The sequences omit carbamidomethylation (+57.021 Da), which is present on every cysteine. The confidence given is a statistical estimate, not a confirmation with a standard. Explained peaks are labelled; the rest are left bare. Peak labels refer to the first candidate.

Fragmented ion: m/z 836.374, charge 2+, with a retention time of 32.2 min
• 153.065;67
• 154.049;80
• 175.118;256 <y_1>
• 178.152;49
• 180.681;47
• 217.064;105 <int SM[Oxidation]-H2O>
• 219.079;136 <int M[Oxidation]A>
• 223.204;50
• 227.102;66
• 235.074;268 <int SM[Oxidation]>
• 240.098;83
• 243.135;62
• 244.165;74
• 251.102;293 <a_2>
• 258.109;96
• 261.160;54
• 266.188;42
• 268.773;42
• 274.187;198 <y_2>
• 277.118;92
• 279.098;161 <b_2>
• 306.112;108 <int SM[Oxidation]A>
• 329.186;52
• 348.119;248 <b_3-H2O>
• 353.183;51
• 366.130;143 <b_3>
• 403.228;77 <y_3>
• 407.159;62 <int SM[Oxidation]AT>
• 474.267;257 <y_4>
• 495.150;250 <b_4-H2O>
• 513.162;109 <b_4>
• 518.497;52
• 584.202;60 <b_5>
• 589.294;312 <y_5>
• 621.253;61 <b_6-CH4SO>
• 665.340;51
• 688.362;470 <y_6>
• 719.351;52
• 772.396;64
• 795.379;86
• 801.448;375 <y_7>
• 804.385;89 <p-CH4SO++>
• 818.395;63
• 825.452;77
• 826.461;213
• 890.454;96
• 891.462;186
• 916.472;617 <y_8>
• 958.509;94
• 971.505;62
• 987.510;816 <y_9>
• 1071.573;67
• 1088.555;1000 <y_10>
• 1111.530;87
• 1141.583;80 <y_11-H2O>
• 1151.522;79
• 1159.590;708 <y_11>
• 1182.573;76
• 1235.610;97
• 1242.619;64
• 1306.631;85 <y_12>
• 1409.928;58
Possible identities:
* DYSM[Oxidation]ATADIVDAEVR 0.90
Chemical formula: C69H110N18O28S
Calculated mass: 1670.7458 Da
Matched intensity: 74%

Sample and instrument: The sample was obtained from Nicotiana benthamiana. Sample conditions: material: leaf; treatment: biotin labelling; time: 30 min; extract: streptavidin enrichment of biotinylated proteins. The protein sample was treated with trypsin for digestion. The instrument was Q Exactive, and the fragmentation method was HCD.